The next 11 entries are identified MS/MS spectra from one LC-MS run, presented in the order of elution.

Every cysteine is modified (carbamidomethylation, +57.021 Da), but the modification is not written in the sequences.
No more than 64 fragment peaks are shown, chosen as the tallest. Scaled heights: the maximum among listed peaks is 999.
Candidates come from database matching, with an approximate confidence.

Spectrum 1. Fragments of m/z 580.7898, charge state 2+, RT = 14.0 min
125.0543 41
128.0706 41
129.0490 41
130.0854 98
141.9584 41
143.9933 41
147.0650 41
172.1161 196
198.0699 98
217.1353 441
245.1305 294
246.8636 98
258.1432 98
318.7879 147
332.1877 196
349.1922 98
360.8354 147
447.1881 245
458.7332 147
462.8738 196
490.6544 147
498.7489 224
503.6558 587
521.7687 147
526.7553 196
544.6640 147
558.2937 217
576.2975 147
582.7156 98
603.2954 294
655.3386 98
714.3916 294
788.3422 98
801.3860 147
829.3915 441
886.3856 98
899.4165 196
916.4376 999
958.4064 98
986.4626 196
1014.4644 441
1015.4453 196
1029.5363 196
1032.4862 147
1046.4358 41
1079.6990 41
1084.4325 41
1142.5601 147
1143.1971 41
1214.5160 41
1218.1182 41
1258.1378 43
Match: MLSDRPEGQK [99%]
Fragment ions:
130.0854 y_1-NH3
217.1353 a_2
245.1305 b_2
258.1432 y_2-NH3
332.1877 y_3
447.1881 b_4
458.7332 y_8(2+)
558.2937 y_5
603.2954 b_5
714.3916 y_6
829.3915 b_7
899.4165 y_8-NH3
916.4376 y_8
1014.4644 b_9
1029.5363 y_9

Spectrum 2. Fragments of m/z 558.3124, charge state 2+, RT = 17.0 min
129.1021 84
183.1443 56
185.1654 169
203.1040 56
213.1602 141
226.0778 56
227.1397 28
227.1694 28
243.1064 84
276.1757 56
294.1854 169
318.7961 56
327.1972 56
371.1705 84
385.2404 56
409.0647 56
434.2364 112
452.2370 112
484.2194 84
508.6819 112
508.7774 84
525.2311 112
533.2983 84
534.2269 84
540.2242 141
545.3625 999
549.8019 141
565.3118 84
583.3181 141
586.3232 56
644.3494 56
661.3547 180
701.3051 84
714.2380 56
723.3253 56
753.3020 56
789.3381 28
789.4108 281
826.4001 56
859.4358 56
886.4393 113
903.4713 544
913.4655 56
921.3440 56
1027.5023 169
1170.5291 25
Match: VLNQQVSATR [99%]
Fragment ions:
185.1654 a_2
213.1602 b_2
243.1064 internal-NQ
327.1972 b_3
434.2364 y_4
452.2370 y_8(2+)
508.7774 y_9(2+)
533.2983 y_5
549.8019 prec-NH3(2+)
565.3118 b_5-H2O
583.3181 b_5
661.3547 y_6
789.4108 y_7
886.4393 y_8-NH3
903.4713 y_8

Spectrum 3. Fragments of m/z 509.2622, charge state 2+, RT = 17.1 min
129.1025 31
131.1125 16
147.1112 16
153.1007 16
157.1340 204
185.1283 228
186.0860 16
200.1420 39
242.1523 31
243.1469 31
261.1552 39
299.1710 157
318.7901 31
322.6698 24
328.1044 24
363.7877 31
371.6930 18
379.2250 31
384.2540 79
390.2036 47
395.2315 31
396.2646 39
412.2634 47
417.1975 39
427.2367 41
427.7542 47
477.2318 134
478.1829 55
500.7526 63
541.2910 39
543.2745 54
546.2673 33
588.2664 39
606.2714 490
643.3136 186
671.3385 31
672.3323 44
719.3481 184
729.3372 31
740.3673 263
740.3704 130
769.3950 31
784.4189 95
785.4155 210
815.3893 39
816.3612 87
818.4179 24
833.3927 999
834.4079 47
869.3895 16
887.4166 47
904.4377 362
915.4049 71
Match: LANIESENK [99%]
Fragment ions:
129.1025 y_1-H2O
147.1112 y_1
157.1340 a_2
185.1283 b_2
186.0860 internal-AN
243.1469 y_2-H2O
261.1552 y_2
299.1710 b_3
390.2036 y_3
395.2315 b_4-NH3
412.2634 b_4
417.1975 y_7(2+)
477.2318 y_4
500.7526 prec-NH3(2+)
541.2910 b_5
588.2664 y_5-H2O
606.2714 y_5
719.3481 y_6
815.3893 y_7-H2O
816.3612 y_7-NH3
833.3927 y_7
887.4166 y_8-NH3
904.4377 y_8

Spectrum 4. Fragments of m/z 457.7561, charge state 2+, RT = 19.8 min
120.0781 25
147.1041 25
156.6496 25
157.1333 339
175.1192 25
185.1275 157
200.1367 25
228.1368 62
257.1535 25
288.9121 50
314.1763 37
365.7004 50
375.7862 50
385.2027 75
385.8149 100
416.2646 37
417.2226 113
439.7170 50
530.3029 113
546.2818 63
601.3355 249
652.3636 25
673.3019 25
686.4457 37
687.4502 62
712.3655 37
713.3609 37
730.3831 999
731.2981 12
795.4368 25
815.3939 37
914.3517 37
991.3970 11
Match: AIEALQNR [99%]
Fragment ions:
157.1333 a_2
175.1192 y_1
185.1275 b_2
314.1763 b_3
365.7004 y_6(2+)
385.2027 b_4
417.2226 y_3
530.3029 y_4
601.3355 y_5
712.3655 y_6-H2O
713.3609 y_6-NH3
730.3831 y_6

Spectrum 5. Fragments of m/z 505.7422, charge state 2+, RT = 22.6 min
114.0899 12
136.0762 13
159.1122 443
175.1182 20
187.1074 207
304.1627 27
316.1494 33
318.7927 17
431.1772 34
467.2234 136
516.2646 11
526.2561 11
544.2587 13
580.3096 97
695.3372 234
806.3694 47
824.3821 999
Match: SVEDIYER [99%]
Fragment ions:
136.0762 immonium Y
159.1122 a_2
175.1182 y_1
187.1074 b_2
304.1627 y_2
316.1494 b_3
431.1772 b_4
467.2234 y_3
516.2646 a_5
526.2561 b_5-H2O
544.2587 b_5
580.3096 y_4
695.3372 y_5
806.3694 y_6-H2O
824.3821 y_6

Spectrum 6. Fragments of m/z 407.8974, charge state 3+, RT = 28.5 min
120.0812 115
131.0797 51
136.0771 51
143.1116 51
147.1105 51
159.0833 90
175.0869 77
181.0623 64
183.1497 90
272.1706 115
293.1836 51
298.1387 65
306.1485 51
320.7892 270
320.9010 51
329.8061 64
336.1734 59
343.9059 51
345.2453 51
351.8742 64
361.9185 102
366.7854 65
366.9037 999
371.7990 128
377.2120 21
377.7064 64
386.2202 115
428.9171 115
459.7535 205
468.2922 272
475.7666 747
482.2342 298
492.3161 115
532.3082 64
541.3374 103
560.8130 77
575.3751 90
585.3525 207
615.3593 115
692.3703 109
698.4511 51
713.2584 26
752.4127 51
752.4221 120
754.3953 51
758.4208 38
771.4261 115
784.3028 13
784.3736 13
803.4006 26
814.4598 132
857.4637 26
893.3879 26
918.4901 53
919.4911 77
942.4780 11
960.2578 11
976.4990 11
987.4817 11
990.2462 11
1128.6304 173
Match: TGLPTHFPVPR [99%]
Fragment ions:
120.0812 immonium F
131.0797 a_2
272.1706 y_2
468.2922 y_4
475.7666 b_9(2+)
532.3082 y_9(2+)
560.8130 y_10(2+)
615.3593 y_5
752.4221 y_6
754.3953 b_7

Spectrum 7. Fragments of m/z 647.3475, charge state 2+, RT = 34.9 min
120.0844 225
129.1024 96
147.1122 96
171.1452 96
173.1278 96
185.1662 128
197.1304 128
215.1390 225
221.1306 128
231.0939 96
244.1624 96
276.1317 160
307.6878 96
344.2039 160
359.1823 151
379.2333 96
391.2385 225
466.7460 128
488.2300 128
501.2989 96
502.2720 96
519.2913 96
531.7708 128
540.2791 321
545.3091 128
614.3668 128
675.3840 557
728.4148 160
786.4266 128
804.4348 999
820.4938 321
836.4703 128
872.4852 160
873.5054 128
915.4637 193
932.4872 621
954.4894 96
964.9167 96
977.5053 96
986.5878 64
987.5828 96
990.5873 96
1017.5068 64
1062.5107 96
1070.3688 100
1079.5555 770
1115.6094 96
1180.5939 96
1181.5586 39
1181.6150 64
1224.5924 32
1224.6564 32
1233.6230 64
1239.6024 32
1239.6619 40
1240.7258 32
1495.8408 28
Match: LTFQEGVQMLK [99%]
Fragment ions:
129.1024 y_1-H2O
147.1122 y_1
197.1304 b_2-H2O
215.1390 b_2
276.1317 internal-FQ
391.2385 y_3
466.7460 y_8(2+)
502.2720 y_4-NH3
519.2913 y_4
531.7708 y_9-NH3(2+)
540.2791 y_9(2+)
675.3840 y_6
786.4266 y_7-H2O
804.4348 y_7
915.4637 y_8-NH3
932.4872 y_8
1062.5107 y_9-NH3
1079.5555 y_9
1180.5939 y_10

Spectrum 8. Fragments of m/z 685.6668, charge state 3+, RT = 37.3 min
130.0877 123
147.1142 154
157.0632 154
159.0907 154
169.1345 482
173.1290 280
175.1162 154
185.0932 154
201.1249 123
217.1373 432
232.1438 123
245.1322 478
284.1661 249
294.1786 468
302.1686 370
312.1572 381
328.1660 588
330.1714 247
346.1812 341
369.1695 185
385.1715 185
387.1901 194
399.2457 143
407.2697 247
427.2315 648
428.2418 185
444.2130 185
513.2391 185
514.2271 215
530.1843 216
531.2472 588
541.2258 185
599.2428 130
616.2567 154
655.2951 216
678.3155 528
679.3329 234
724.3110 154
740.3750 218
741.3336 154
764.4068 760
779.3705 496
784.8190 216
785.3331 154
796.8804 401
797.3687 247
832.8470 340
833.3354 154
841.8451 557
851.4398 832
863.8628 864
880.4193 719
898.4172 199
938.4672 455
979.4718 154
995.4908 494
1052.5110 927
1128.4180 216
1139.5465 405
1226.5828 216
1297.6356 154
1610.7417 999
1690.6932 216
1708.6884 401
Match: LMTVPSEASSGGSSGNWLFK [99%]
Fragment ions:
130.0877 y_1-NH3
147.1142 y_1
159.0907 immonium W
173.1290 internal-TV-CO
185.0932 internal-PS
201.1249 internal-TV
217.1373 a_2
245.1322 b_2
294.1786 y_2
328.1660 b_3-H2O
346.1812 b_3
385.1715 internal-PSEA
407.2697 y_3
427.2315 b_4-H2O
740.3750 b_7-H2O
764.4068 y_6
796.8804 y_16-H2O(2+)
797.3687 y_16-NH3(2+)
851.4398 y_7
898.4172 b_9-H2O
938.4672 y_8
995.4908 y_9
1052.5110 y_10
1139.5465 y_11
1226.5828 y_12
1297.6356 y_13
1610.7417 y_16

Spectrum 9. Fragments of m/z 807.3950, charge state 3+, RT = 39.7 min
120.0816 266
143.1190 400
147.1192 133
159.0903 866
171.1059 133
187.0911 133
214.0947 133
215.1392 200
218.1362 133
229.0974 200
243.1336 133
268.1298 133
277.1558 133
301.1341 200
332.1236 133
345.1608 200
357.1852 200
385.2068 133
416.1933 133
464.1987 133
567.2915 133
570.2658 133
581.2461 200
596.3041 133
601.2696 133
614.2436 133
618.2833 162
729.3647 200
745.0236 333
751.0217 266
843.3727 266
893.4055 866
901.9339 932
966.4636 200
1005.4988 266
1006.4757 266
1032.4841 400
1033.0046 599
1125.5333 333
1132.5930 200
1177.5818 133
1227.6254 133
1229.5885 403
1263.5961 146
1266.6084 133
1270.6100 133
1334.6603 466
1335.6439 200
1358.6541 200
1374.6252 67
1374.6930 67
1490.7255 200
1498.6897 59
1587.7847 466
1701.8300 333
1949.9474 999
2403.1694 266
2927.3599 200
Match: GIWNFTNPGVASHNEILEMYK [99%]
Fragment ions:
120.0816 immonium F
143.1190 a_2
159.0903 immonium W
215.1392 internal-EI-CO
243.1336 internal-EI
357.1852 b_3
570.2658 y_4
601.2696 b_5-NH3
901.9339 y_16(2+)
966.4636 y_17-H2O(2+)
1032.4841 y_18(2+)
1125.5333 y_19(2+)
1263.5961 y_10
1334.6603 y_11
1490.7255 y_13
1587.7847 y_14
1701.8300 y_15
1949.9474 y_17

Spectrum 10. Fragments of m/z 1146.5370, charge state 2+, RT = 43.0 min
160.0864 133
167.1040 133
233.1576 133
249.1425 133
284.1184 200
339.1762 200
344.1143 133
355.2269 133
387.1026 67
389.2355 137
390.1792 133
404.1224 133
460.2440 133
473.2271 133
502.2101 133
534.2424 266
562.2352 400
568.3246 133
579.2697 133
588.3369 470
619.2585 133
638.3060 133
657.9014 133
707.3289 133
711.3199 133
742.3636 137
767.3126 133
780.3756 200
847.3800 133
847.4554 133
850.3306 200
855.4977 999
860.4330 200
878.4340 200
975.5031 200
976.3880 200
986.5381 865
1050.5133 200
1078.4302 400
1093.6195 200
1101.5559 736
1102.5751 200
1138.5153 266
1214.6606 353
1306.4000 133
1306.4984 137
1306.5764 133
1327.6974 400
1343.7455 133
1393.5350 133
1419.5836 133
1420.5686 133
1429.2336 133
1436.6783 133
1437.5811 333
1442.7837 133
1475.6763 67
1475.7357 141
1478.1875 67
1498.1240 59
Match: APDMFQCDLLDMPAVAQLEK [90%]
Fragment ions:
389.2355 y_3
404.1224 internal-QCD
534.2424 a_5
562.2352 b_5
588.3369 y_5
619.2585 internal-PDMFQ
850.3306 b_7
855.4977 y_8
986.5381 y_9
1078.4302 b_9
1101.5559 y_10
1214.6606 y_11
1419.5836 b_12-H2O
1420.5686 b_12-NH3
1437.5811 b_12
1442.7837 y_13

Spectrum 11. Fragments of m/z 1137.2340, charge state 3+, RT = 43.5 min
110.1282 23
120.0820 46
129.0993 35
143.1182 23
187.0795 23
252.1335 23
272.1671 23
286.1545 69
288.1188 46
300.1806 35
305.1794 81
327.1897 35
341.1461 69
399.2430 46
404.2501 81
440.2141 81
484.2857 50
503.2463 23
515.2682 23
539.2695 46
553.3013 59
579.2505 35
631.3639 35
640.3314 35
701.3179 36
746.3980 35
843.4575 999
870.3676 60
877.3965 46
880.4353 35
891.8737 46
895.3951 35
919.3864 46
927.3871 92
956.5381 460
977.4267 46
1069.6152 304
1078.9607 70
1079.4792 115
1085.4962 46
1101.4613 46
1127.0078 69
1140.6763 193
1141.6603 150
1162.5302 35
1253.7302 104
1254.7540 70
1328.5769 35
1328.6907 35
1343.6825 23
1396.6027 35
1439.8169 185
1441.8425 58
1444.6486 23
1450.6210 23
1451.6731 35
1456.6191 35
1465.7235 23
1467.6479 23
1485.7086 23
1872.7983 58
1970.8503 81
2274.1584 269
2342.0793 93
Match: TAMTGWAGHTSPEEGADTAVWLALLPDQVVTGK [90%]
Fragment ions:
286.1545 internal-VW
288.1188 internal-ADT
305.1794 y_3
341.1461 internal-PDQ
404.2501 y_4
440.2141 internal-PDQV
484.2857 internal-WLAL
631.3639 y_6
701.3179 b_7-H2O
746.3980 y_7
843.4575 y_8
891.8737 b_18-H2O(2+)
895.3951 b_9-H2O
927.3871 b_19-H2O(2+)
956.5381 y_9
1069.6152 y_10
1078.9607 b_21(2+)
1101.4613 b_11
1140.6763 y_11
1253.7302 y_12
1439.8169 y_13
1456.6191 b_14
1465.7235 y_28-H2O(2+)
1970.8503 b_20

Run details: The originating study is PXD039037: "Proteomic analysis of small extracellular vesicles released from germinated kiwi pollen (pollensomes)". Species of origin: Actinidia chinensis. Extracellular vesicles (pollensomes) were isolated from the medium of kiwi pollen germinated in vitro and profiled by proteomics. The aim was to characterise the vesicle proteome and its markers such as ALIX homolog. Experimental condition: material: extracellular vesicles from pollen; treatment: germinated pollen; medium: germination medium (10% sucrose, boric acid, calcium nitrate). The enzyme used for digestion was trypsin. Data acquired on TripleTOF 6600.